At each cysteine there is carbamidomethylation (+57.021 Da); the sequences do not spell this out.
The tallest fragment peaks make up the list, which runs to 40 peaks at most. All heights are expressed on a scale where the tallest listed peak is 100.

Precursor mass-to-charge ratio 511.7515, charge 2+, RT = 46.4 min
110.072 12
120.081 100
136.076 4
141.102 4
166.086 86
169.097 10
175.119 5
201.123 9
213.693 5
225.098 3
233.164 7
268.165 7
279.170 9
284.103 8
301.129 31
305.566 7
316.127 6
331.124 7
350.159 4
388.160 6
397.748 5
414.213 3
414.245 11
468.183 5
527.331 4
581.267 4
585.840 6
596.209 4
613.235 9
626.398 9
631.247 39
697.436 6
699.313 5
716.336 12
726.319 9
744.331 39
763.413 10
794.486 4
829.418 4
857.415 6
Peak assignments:
y1	166.086
y2	279.170
b2	301.129
b3	388.160
b5	631.247
b5²⁺	316.127
b6	744.331
b7	857.415
b5-H2O	613.235
b6-H2O	726.319
a6	716.336
a7	829.418
HS internal	225.098
SQD internal	331.124
HSQD internal	468.183
imm H	110.072
imm F	120.081
imm Y	136.076
Candidates:
1) YHSQDLLF, 98%
Modified residues: none
Formula: C48H67N11O14
Explained intensity: 74%
Bonds covered: 5 of 7
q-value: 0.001
Source protein: Melanotransferrin (Meltf, Q9R0R1)
Neutral mass: 1021.488 Da
Residues whose order the peaks leave open: Y1-H2, Q4-D5

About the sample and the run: Derived from Mus musculus. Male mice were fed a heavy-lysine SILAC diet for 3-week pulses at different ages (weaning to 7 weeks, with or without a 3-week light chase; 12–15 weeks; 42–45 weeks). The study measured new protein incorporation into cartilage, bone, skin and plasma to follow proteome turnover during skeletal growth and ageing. The peptides come from proteins digested with trypsin. Which fragmentation method? HCD.